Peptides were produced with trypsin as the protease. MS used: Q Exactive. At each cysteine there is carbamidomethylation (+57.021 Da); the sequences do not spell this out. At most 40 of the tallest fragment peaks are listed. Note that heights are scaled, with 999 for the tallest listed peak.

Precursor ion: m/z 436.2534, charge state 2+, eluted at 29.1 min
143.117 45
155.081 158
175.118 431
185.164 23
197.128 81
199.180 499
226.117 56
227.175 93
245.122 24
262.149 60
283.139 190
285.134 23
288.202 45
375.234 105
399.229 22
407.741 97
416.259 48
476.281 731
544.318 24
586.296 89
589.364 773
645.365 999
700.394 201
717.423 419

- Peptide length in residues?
  Peptide length = 8 residues.

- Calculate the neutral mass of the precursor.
  First m/z − 1.00728, then × 2: 870.492 Da.

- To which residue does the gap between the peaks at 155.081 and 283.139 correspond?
  The gap amounts to 128.058; the matching residue is glutamine (Q) at residue mass 128.059.

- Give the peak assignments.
  - y1+ +R, 175.118
- y2+ +S, 262.149
- y3+ +L, 375.234
- y4+ +T, 476.281
- y5+ +I, 589.364
- y6+ +Q, 717.423
- y7++ +P, 407.741
- b2+ +GP, 155.081
- b3+ +Q, 283.139
- y2-NH3+, 245.122
- y6-NH3+, 700.394
- y7-NH3++, 399.229
- int(PQ), 226.117

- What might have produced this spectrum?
  1) GPQITLSR (prob. 99%)

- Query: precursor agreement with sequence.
  m/z calculated: 436.2534. Resulting error: -0.1 ppm.

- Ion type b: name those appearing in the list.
  b2 and b3.

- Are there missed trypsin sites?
  No missed sites.